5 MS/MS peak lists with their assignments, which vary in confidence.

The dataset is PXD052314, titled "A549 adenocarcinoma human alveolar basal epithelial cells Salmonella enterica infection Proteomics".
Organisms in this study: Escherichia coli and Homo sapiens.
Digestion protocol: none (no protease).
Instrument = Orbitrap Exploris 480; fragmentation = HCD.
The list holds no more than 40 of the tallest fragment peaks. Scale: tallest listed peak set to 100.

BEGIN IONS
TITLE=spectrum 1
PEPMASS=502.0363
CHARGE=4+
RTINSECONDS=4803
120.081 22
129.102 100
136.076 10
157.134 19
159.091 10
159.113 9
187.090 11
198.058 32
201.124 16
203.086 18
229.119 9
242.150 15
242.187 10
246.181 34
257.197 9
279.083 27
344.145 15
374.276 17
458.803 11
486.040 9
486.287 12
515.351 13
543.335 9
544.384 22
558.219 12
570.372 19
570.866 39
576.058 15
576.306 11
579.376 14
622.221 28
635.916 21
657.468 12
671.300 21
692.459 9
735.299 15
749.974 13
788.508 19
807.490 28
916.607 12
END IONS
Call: M(ox)MLDDLLQLKMIGIKKV (0.60); MM(ox)LDDLLQLKMIGIKKV (0.40)
Precursor neutral mass: 2004.116 Da
Labelled peaks for the leading candidate:
ion	m/z
internal LD-CO	201.124
internal LD	229.119
internal LQ	242.150
internal LK	242.187
y2	246.181
internal KK	257.197
b2	279.083
internal LDD	344.145
y3	374.276
y8²⁺	458.803
precursor-CH4SO⁴⁺	486.040
precursor-CH4SO⁴⁺ 13C	486.287
y9²⁺	515.351
y5	544.384
b5-CH4SO	558.219
y10-NH3²⁺	570.866
y10²⁺	579.376
b5	622.221
y11²⁺	635.916
y6	657.468
y12²⁺	692.459
b6	735.299
y13²⁺	749.974
y7	788.508
y14²⁺	807.490
y8	916.607

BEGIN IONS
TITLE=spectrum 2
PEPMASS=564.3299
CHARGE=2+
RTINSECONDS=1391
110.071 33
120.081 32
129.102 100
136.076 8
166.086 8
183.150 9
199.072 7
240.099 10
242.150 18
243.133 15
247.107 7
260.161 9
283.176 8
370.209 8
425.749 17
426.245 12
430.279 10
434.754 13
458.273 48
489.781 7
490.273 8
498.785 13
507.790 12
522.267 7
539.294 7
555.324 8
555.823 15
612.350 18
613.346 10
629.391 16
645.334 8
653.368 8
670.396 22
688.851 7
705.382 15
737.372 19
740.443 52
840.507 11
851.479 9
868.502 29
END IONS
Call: SRTIPGKQQL (0.99)
PTMs: none | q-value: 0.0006 | Precursor neutral mass: 1126.645 Da
Labelled peaks:
ion	m/z
y2-H2O	242.150
y2-NH3	243.133
y2	260.161
internal PGK	283.176
y3-H2O	370.209
b8-H2O²⁺	425.749
b8-NH3²⁺	426.245
a4	430.279
b8²⁺	434.754
b4	458.273
b9-H2O²⁺	489.781
b9-NH3²⁺	490.273
b9²⁺	498.785
internal PGKQQ	539.294
b5	555.324
precursor-NH3²⁺	555.823
b6	612.350
y6-NH3	653.368
y6	670.396
b7	740.443
a8	840.507
b8-NH3	851.479
b8	868.502

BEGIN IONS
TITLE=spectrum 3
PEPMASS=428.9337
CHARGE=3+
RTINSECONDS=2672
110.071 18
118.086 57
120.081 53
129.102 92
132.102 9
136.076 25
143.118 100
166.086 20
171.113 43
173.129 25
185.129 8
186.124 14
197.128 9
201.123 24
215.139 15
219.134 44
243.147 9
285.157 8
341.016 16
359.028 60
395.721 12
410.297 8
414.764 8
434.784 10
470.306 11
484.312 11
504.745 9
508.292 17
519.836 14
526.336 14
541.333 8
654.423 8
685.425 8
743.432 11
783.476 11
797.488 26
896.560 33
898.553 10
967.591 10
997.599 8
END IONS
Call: AVNKIKEIAVTV (0.99)
PTMs: none | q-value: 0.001 | Precursor neutral mass: 1283.779 Da
Labelled peaks:
ion	m/z
y1	118.086
a2	143.118
b2	171.113
internal IA	185.129
y2-H2O	201.123
y2	219.134
internal NK	243.147
b3	285.157
y5-H2O	484.312
b5	526.336
b6	654.423
b7	783.476
b8	896.560
b9	967.591

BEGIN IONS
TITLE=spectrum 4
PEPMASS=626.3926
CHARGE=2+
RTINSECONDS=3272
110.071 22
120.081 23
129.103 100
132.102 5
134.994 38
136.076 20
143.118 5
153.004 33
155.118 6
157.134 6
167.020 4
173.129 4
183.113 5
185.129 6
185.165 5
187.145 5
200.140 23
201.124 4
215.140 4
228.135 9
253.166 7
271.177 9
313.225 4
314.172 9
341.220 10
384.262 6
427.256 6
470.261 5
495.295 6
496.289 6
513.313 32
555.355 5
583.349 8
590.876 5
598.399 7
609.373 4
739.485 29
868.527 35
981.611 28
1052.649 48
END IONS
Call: AKALEIIPRQL (0.99)
PTMs: none | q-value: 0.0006 | Precursor neutral mass: 1250.771 Da
Labelled peaks:
ion	m/z
y1	132.102
internal AL-CO	157.134
b2-NH3	183.113
internal AL	185.129
b2	200.140
b3-H2O	253.166
b3	271.177
internal KAL	313.225
internal ALE	314.172
b4	384.262
internal ALEI	427.256
b5-H2O	495.295
y4-NH3	496.289
y10²⁺	590.876
y7	868.527
y8	981.611
y9	1052.649

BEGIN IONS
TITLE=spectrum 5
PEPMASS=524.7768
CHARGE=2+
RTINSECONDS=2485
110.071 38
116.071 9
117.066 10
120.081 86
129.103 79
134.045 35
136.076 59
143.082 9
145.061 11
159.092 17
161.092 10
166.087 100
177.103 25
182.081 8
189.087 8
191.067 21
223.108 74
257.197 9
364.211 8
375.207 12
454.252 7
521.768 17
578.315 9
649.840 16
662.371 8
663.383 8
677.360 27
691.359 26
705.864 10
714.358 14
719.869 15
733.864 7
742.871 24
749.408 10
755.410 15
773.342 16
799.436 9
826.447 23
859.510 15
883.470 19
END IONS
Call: KKTFSYAGF (0.99)
PTMs: none | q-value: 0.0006 | Precursor neutral mass: 1047.539 Da
Labelled peaks:
ion	m/z
imm F	120.081
imm Y	136.076
y1	166.087
y2	223.108
b2	257.197
b6	755.410
b7	826.447
b8	883.470